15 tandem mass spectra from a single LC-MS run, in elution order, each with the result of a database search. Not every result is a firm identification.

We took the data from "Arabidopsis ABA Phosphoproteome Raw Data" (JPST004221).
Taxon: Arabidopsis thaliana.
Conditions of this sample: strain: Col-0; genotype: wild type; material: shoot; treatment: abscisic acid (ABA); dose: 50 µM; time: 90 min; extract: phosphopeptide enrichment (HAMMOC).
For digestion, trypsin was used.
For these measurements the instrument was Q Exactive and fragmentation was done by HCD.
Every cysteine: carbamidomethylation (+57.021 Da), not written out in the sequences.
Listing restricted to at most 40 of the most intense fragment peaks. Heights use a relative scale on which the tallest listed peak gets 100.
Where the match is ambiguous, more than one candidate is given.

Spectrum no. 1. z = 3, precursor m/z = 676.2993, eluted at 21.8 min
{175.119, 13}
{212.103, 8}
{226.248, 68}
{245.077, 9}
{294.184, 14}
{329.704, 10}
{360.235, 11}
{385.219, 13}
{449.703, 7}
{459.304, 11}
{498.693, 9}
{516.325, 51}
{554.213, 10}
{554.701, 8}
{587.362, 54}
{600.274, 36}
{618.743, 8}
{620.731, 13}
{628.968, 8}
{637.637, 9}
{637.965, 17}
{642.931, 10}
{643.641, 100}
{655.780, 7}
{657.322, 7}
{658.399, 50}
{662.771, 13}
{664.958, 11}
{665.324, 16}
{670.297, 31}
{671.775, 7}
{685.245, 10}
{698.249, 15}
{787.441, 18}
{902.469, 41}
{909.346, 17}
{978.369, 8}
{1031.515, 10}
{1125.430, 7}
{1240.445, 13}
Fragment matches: y(1) +R = 175.119; y(3) +GK = 360.235; y(4) +V = 459.304; y(5) +G = 516.325; y(6) +A = 587.362; y(6)^2+ = 294.184; y(7) +A = 658.399; y(7)^2+ = 329.704; y(8) +E = 787.441; y(9) +D = 902.469; y(10) +E = 1031.515; y(13)^2+ +PNS = 665.324; b(6) = 698.249; b(8) +PN = 909.346; b(9)^2+ +S = 498.693; b(10) +E = 1125.430; b(11) +D = 1240.445; b(11)^2+ = 620.731; b(12)^2+ +E = 685.245; y(8)-H2O^2+ = 385.219; b(6)-H3PO4 = 600.274; b(9)-H2O = 978.369; b(9)-H3PO4^2+ = 449.703; b(10)-H2O^2+ = 554.213; b(10)-NH3^2+ = 554.701; b(13)-H3PO4^2+ = 671.775; precursor-H3PO4^3+ = 643.641; precursor-H2O^3+ = 670.297; PN internal = 212.103; ED internal = 245.077
First choice: SGRTS(ph)EPNSEDEAAGVGKR
Confidence: about even
Could also be: S(ph)GRTSEPNSEDEAAGVGKR - less likely; SGRT(ph)SEPNSEDEAAGVGKR - less likely
The fragments leave the site open.

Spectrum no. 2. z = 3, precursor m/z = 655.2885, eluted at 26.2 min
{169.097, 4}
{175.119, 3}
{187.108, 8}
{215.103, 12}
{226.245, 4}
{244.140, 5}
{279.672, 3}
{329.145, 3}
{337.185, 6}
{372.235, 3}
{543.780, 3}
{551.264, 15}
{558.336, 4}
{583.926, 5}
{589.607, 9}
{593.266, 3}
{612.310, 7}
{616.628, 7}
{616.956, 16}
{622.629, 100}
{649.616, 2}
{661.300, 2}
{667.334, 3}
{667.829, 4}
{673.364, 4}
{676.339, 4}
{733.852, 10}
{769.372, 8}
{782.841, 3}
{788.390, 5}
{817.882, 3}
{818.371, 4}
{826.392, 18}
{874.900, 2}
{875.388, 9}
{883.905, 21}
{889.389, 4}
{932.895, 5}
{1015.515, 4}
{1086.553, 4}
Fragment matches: y(1) +R = 175.119; y(11)^2+ = 661.300; y(13)^2+ +DQ = 782.841; y(15)^2+ +NA = 875.388; y(15)^3+ = 583.926; y(16)^2+ +D = 932.895; b(2) +VD = 215.103; b(3) +N = 329.145; y(2)-H3PO4 = 244.140; y(3)-H3PO4 = 372.235; y(5)-H3PO4 = 558.336; y(5)-H3PO4^2+ = 279.672; y(6)-H3PO4 = 673.364; y(6)-H3PO4^2+ = 337.185; y(7)-H3PO4 = 788.390; y(9)-H3PO4 = 1015.515; y(10)-H3PO4 = 1086.553; y(10)-H3PO4^2+ = 543.780; y(11)-H3PO4^2+ = 612.310; y(12)-H3PO4^2+ = 676.339; y(13)-H3PO4^2+ = 733.852; y(14)-H3PO4^2+ = 769.372; y(15)-H3PO4^2+ = 826.392; y(16)-H3PO4^2+ = 883.905; a(2) = 187.108; precursor-H3PO4^3+ = 622.629; precursor-NH3^3+ = 649.616
First choice: VDNADQHANLDDSVKS(ph)R
Confidence: highly likely
Could also be: VDNADQHANLDDS(ph)VKSR - less likely
The fragments leave the site open.
Modifications: phosphorylation on S16
Chemical formula: C75H123N26O34P
Precursor mass error: +0.2 ppm
Matched intensity: 77%
Cleavages seen: 6 of 16
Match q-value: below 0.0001

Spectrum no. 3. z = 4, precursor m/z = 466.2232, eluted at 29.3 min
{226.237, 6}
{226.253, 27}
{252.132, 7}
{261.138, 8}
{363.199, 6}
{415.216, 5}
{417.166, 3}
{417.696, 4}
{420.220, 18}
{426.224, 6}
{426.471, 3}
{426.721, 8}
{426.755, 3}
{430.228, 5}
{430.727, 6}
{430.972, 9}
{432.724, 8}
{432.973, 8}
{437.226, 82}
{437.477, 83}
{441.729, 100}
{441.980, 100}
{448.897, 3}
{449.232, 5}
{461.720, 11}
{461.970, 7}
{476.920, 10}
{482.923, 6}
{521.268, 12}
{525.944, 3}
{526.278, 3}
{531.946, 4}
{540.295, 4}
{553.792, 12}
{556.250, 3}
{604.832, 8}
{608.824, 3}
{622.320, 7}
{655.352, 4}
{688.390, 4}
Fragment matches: y(3) +TSR = 363.199; y(4) +G = 420.220; y(5) +T = 521.268; y(5)^2+ = 261.138; y(11)^2+ = 604.832; y(12)^2+ +T = 655.352; y(13)^3+ +H = 482.923; y(14)^3+ +F = 531.946; y(5)-H2O^2+ = 252.132; y(8)-NH3^2+ = 426.224; b(5)-H3PO4 = 556.250; b(10)-H3PO4^2+ = 553.792; b(11)-H3PO4^2+ = 622.320; precursor-H3PO4^4+ = 441.729; precursor-H2O^4+ = 461.720; precursor-NH3^4+ = 461.970; PSRPIH internal = 688.390; precursor-H3PO4^4+ isotope = 441.980
First choice: S(ph)TFHTPSRPIHTGTSR
Confidence: about even
Could also be: ST(ph)FHTPSRPIHTGTSR - less likely; STFHT(ph)PSRPIHTGTSR - less likely
The fragments leave the site open.

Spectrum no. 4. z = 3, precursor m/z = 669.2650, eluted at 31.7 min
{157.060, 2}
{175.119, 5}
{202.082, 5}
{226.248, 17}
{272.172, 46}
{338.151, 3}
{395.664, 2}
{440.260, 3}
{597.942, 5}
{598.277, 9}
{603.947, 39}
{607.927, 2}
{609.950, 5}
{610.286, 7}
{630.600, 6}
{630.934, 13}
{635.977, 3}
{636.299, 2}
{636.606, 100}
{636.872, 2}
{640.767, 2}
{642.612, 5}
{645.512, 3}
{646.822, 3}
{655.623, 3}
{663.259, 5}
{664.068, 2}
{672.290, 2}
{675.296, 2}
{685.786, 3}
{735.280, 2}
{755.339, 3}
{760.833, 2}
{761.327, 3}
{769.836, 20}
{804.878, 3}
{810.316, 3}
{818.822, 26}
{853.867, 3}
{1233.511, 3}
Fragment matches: y(1) +R = 175.119; y(2) +P = 272.172; y(5) +HVS(ph) = 675.296; y(5)^2+ = 338.151; y(6)^2+ +D = 395.664; b(2) +SN = 202.082; y(4)-H3PO4 = 440.260; y(14)-H3PO4^2+ = 853.867; b(7)-H3PO4 = 755.339; b(11)-H3PO4 = 1233.511; b(12)-H3PO4^2+ = 685.786; b(14)-H3PO4^2+ = 818.822; precursor-H3PO4^3+ = 636.606; precursor-H2O^3+ = 663.259
First choice: SNAQRES(ph)FSEDHVS(ph)PR
Confidence: about even
Could also be: SNAQRESFS(ph)EDHVS(ph)PR - less likely
The fragments leave the site open.

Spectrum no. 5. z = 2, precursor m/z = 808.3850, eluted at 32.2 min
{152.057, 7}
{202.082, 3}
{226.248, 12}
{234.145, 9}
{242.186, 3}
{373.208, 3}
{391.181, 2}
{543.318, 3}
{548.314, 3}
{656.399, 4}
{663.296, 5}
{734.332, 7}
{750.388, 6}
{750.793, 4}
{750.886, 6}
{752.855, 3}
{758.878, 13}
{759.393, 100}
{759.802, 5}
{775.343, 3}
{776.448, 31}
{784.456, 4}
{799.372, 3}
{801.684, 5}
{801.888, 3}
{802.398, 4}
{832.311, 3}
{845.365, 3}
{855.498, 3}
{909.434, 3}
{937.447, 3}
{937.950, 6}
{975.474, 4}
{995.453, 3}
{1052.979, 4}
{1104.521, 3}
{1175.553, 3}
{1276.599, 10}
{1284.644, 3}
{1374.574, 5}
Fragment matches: y(2) +SK = 234.145; y(8) = 832.311; y(13) = 1374.574; b(2) +KI = 242.186; b(5) +TAE = 543.318; b(6) +L = 656.399; b(7) +Q = 784.456; b(8) +A = 855.498; y(7)-H3PO4 = 663.296; y(8)-H3PO4 = 734.332; y(10)-H3PO4 = 975.474; y(11)-H3PO4 = 1104.521; y(12)-H3PO4 = 1175.553; y(13)-H3PO4 = 1276.599; b(13)-H3PO4 = 1284.644; precursor-H3PO4^2+ = 759.393; precursor-H2O^2+ = 799.372
First choice: KITAELQAASSS(ph)DSK
Confidence: about even
Could also be: KITAELQAAS(ph)SSDSK - less likely; KITAELQAASS(ph)SDSK - less likely
The fragments leave the site open.

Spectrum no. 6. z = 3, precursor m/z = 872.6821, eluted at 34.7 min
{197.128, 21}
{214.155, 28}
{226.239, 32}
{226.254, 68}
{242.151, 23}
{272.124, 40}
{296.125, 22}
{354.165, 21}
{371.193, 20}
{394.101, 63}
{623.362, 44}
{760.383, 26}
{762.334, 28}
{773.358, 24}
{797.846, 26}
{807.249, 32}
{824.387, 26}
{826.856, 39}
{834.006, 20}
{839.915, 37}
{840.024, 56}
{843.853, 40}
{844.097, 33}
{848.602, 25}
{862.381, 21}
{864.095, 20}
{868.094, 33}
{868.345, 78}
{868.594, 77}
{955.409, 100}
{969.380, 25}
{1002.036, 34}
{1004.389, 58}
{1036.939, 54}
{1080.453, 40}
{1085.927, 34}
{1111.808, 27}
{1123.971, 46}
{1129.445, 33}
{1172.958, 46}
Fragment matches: y(17)^2+ = 1004.389; y(18)^2+ +Y = 1085.927; y(19)^2+ +S = 1129.445; y(20)^2+ +S = 1172.958; b(3) +AAE = 272.124; y(13)-H3PO4^2+ = 762.334; y(14)-H3PO4^2+ = 797.846; y(15)-H3PO4^2+ = 862.381; y(17)-H3PO4^2+ = 955.409; y(18)-H3PO4^2+ = 1036.939; y(19)-H3PO4^2+ = 1080.453; y(20)-H3PO4^2+ = 1123.971; b(17)-H3PO4^2+ = 868.345; precursor-H3PO4^3+ = 840.024
First choice: AAESSYGEEAAS(ph)DHQYGEVNHER
Confidence: highly likely
Modifications: phosphorylation on S12
Chemical formula: C104H151N32O46P
Precursor mass error: +1.8 ppm
Matched intensity: 43%
Cleavages seen: 4 of 22
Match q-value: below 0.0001

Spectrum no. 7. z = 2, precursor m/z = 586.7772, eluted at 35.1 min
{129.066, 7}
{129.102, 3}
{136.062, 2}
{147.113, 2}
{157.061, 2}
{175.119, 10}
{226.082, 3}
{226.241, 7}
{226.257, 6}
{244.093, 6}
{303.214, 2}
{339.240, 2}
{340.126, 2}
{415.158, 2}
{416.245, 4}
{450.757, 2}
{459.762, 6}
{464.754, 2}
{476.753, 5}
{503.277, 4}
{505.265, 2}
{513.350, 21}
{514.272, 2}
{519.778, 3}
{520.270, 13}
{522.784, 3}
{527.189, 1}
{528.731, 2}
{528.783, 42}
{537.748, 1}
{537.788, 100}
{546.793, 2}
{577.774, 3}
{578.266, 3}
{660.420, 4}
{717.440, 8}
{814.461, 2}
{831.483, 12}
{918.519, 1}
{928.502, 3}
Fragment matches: y(1) +R = 175.119; y(2) +K = 303.214; y(4) +PL = 513.350; y(5) +F = 660.420; y(6) +G = 717.440; y(7) +N = 831.483; y(7)^2+ = 416.245; y(8) +S = 918.519; y(8)^2+ = 459.762; y(9)^2+ +S = 503.277; y(7)-NH3 = 814.461; y(8)-H2O^2+ = 450.757; b(2)-H3PO4 = 157.061; b(3)-H3PO4 = 244.093; b(5)-H3PO4 = 415.158; precursor-H3PO4^2+ = 537.788; precursor-H2O^2+ = 577.774; precursor-NH3^2+ = 578.266; PLK internal = 339.240
First choice: S(ph)SSNGFPLKR
Confidence: highly likely
Modifications: phosphorylation on S1
Chemical formula: C47H78N15O18P
Precursor mass error: +1.0 ppm
Matched intensity: 63%
Cleavages seen: 8 of 9
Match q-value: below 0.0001

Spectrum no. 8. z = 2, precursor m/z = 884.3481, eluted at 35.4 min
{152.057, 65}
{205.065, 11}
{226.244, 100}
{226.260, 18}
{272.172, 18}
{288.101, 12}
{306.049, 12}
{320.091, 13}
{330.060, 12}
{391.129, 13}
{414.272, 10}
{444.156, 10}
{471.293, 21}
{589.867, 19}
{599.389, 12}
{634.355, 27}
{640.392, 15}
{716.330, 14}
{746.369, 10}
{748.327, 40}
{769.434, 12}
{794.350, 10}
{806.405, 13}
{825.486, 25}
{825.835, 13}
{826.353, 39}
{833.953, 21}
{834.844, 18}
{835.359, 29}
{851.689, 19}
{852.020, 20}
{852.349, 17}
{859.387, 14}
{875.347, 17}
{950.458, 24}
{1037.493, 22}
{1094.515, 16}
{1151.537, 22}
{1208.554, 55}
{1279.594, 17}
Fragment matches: y(4) = 414.272; y(5) +G = 471.293; y(6) +Y = 634.355; y(8) +GD = 806.405; y(10) +GS = 950.458; y(11) +S = 1037.493; y(12) +G = 1094.515; y(13) +G = 1151.537; y(14) +G = 1208.554; y(15) +A = 1279.594; y(17)-H3PO4^2+ = 748.327; b(4)-H3PO4 = 391.129; precursor-H3PO4^2+ = 835.359; precursor-CH4SO^2+ = 852.349; precursor-H2O^2+ = 875.347
First choice: SSS(ph)M(ox)AGGGSGSGDYGGPIK
Confidence: more likely than not
Could also be: S(ph)SSM(ox)AGGGSGSGDYGGPIK - less likely; SS(ph)SM(ox)AGGGSGSGDYGGPIK - less likely
The fragments leave the site open.

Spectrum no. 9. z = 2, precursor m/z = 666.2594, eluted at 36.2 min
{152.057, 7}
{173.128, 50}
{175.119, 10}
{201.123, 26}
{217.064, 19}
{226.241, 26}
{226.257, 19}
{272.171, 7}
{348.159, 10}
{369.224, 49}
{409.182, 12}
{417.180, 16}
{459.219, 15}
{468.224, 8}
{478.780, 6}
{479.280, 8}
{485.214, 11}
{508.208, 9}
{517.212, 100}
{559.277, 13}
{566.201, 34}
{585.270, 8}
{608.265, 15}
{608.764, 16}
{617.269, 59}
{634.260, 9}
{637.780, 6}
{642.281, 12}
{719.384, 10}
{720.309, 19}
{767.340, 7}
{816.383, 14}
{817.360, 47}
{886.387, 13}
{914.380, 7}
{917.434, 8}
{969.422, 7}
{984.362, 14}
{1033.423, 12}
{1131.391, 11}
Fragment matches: y(1) +R = 175.119; y(2) +P = 272.171; y(3) +P = 369.224; y(6) +PSS(ph) = 720.309; y(7) +P = 817.360; y(7)^2+ = 409.182; y(8) +S(ph) = 984.362; y(9) +M(ox) = 1131.391; y(9)^2+ = 566.201; b(2) +TV = 201.123; b(3) +M(ox) = 348.159; y(7)-H3PO4 = 719.384; y(8)-H3PO4 = 886.387; y(9)-H3PO4 = 1033.423; y(9)-H3PO4^2+ = 517.212; b(4)-H3PO4 = 417.180; a(2) = 173.128; precursor-H3PO4^2+ = 617.269; precursor-CH4SO^2+ = 634.260
First choice: TVM(ox)S(ph)PPSS(ph)PPR
Confidence: highly likely
Could also be: TVM(ox)S(ph)PPS(ph)SPPR - less likely
The fragments leave the site open.
Modifications: oxidation on M3, phosphorylation on S4 and phosphorylation on S8
Chemical formula: C49H84N14O23P2S
Precursor mass error: +1.0 ppm
Matched intensity: 68%
Cleavages seen: 7 of 10
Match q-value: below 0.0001

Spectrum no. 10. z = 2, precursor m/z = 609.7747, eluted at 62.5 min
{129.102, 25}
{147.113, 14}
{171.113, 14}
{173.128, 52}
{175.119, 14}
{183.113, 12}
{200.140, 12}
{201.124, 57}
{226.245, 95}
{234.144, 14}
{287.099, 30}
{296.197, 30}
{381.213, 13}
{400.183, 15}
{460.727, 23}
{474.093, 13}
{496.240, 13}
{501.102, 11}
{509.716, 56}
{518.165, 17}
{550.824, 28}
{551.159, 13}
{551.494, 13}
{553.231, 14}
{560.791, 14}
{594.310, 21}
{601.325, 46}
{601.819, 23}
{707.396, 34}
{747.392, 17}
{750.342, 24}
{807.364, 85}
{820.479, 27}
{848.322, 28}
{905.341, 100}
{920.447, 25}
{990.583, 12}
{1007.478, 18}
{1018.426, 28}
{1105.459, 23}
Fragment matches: y(1) +K = 147.113; y(2) +S = 234.144; y(3) +F = 381.213; y(4) +D = 496.240; y(8) = 848.322; y(9) +G = 905.341; y(10) +L = 1018.426; y(10)^2+ = 509.716; y(11) +S = 1105.459; y(11)^2+ = 553.231; b(2) +LS = 201.124; y(1)-H2O = 129.102; y(8)-H3PO4 = 750.342; y(9)-H3PO4 = 807.364; y(10)-H3PO4 = 920.447; y(10)-H3PO4^2+ = 460.727; y(11)-H3PO4 = 1007.478; b(2)-H2O = 183.113; b(3)-H2O = 296.197; a(2) = 173.128; precursor-H3PO4^2+ = 560.791; LG internal = 171.113
First choice: LSLGGGS(ph)ADFSK
Confidence: almost certain
Modifications: phosphorylation on S7
Chemical formula: C49H80N13O21P
Precursor mass error: +1.6 ppm
Matched intensity: 61%
Cleavages seen: 8 of 11
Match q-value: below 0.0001

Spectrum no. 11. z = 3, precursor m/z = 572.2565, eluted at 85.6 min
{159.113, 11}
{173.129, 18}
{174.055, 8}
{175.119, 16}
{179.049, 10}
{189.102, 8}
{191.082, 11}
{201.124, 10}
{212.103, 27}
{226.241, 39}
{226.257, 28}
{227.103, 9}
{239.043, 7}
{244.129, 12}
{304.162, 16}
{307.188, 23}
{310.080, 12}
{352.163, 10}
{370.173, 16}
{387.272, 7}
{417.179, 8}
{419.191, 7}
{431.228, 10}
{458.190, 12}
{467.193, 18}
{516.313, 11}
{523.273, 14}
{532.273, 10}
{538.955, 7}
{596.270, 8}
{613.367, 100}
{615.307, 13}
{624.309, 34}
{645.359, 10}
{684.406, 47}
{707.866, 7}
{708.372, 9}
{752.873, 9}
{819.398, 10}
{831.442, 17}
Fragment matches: y(1) +R = 175.119; y(3) +VL = 387.272; y(4) +E = 516.313; y(5) +P = 613.367; y(5)^2+ = 307.188; y(6) +A = 684.406; y(7) +M(ox) = 831.442
First choice: S(ph)TAGTAEWM(ox)APEVLR
Confidence: about even
Could also be: STAGT(ph)AEWM(ox)APEVLR - less likely; ST(ph)AGTAEWM(ox)APEVLR - less likely
The fragments leave the site open.

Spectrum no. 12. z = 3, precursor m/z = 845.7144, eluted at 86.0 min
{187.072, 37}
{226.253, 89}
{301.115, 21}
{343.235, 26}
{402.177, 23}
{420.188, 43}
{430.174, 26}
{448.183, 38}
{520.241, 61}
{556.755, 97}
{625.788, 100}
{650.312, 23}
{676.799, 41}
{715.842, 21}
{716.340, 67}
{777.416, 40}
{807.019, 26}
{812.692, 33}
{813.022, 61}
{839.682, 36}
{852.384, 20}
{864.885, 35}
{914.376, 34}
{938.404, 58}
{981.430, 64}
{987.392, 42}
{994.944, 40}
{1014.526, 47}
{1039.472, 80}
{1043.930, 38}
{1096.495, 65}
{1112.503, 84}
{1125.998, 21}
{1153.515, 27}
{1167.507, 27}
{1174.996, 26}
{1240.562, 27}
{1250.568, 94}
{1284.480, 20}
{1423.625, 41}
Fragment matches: y(3) +PVK = 343.235; y(7) = 777.416; y(10) +PAS(ph) = 1112.503; y(10)^2+ = 556.755; y(12) +GA = 1240.562; b(7) = 650.312; b(9) +AM = 852.384; b(10) +E = 981.430; b(11) +W = 1167.507; b(13)^2+ +QG = 676.799; b(14) +A = 1423.625; y(10)-H3PO4 = 1014.526; b(22)-H3PO4^2+ = 1096.495
First choice: IGGPHGMAMEWQGAPAS(ph)PSSYPVK
Confidence: highly likely
Modifications: phosphorylation on S17
Chemical formula: C109H164N29O35PS2
Precursor mass error: +3.5 ppm
Matched intensity: 34%
Cleavages seen: 9 of 23
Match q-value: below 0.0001
From protein: KH domain-containing protein At3g08620 (At3g08620, Q8GYR4)
Organism: Arabidopsis thaliana

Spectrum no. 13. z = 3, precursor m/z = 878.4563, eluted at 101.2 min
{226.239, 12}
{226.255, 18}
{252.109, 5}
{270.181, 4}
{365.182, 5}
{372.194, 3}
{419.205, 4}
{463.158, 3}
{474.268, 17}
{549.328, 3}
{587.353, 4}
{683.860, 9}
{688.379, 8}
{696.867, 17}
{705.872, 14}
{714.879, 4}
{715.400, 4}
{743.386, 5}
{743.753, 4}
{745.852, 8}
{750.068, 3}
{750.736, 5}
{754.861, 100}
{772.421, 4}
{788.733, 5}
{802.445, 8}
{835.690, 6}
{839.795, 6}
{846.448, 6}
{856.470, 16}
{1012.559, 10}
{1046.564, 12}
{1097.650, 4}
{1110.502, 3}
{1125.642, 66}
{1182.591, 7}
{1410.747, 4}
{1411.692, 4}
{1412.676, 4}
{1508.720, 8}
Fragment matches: y(4) = 474.268; y(5) +I = 587.353; y(7) +SQ = 802.445; y(9) +PF = 1046.564; y(13) = 1508.720; y(13)^2+ = 754.861; y(21)^2+ = 1182.591; y(21)^3+ = 788.733; b(3) +IGV = 270.181; b(7) = 688.379; b(10) +PNL = 1012.559; b(11) +I = 1125.642; y(13)-H3PO4 = 1410.747; y(13)-H3PO4^2+ = 705.872; y(13)-H2O^2+ = 745.852; a(11) = 1097.650; PPSH internal = 419.205; PPTS(ph) internal = 463.158
First choice: IGVPPSHPNLIPPTS(ph)PFSQIPTTR
Confidence: more likely than not
Could also be: IGVPPSHPNLIPPT(ph)SPFSQIPTTR - less likely
The fragments leave the site open.

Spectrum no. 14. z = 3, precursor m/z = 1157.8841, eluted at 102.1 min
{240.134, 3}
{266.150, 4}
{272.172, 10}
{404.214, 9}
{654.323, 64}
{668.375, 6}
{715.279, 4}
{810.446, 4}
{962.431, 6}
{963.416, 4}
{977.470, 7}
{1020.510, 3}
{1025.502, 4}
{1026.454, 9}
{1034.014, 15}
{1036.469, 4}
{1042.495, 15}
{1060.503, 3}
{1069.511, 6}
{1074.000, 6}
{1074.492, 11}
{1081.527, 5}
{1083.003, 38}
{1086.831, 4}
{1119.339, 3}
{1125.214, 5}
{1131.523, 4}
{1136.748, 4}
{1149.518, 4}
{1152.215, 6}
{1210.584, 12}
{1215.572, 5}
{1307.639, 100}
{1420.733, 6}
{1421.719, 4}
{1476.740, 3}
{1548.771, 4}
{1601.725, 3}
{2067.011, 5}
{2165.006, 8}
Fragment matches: y(2) +PR = 272.172; y(8) = 1042.495; y(10) +PA = 1210.584; y(11) +P = 1307.639; y(11)^2+ = 654.323; y(12) +L = 1420.733; y(13) +Q = 1548.771; b(6) = 715.279; b(16)^2+ = 962.431; b(17)^2+ +Q = 1026.454; b(18) +L = 2165.006; b(18)^2+ = 1083.003; b(19)^2+ +P = 1131.523; b(21)^2+ +PA = 1215.572; b(17)-H3PO4^2+ = 977.470; b(18)-H3PO4 = 2067.011; b(18)-H3PO4^2+ = 1034.014; b(18)-H2O^2+ = 1074.000; b(18)-NH3^2+ = 1074.492; precursor-H3PO4^3+ = 1125.214; precursor-NH3^3+ = 1152.215; PPA internal = 266.150
First choice: S(ph)PEHALFTKPVYDQTEQLPPAPWETQEPR
Confidence: highly likely
Modifications: phosphorylation on S1
Chemical formula: C154H228N39O51P
Precursor mass error: +3.5 ppm
Matched intensity: 82%
Cleavages seen: 7 of 28
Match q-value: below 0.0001

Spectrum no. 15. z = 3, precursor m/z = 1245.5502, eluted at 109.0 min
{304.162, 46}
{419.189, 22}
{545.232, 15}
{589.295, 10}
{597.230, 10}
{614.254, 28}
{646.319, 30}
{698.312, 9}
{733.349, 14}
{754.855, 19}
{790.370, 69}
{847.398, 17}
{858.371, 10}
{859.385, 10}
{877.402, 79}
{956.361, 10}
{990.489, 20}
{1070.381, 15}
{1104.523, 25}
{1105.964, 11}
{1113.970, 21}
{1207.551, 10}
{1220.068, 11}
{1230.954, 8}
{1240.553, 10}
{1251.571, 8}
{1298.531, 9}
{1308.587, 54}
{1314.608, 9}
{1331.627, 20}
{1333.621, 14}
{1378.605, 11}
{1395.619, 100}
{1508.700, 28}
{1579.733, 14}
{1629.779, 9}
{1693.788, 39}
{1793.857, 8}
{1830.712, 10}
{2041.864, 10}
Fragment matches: y(2) +ER = 304.162; y(3) +D = 419.189; y(5) +GL = 589.295; y(6) +G = 646.319; y(7) +S = 733.349; y(8) +G = 790.370; y(9) +S = 877.402; y(10) +L = 990.489; y(11) +N = 1104.523; y(12) +M(ox) = 1251.571; y(13) +G = 1308.587; y(14) +S = 1395.619; y(14)^2+ = 698.312; y(15) +L = 1508.700; y(15)^2+ = 754.855; y(16) +A = 1579.733; y(17) +N = 1693.788; y(17)^2+ = 847.398; b(5) = 545.232; b(8) +S(ph)PF = 956.361; b(19) = 2041.864; y(9)-H2O = 859.385; y(14)-CH4SO = 1331.627; y(14)-NH3 = 1378.605; y(17)-CH4SO = 1629.779; b(6)-H3PO4 = 614.254; b(8)-H3PO4 = 858.371
First choice: NTSNQS(ph)PFNGGLNESSDLVNALSGM(ox)NLSGSGGLDER
Confidence: highly likely
Modifications: phosphorylation on S6 and oxidation on M25
Chemical formula: C147H237N46O64PS
Precursor mass error: +3.3 ppm
Matched intensity: 83%
Cleavages seen: 17 of 35
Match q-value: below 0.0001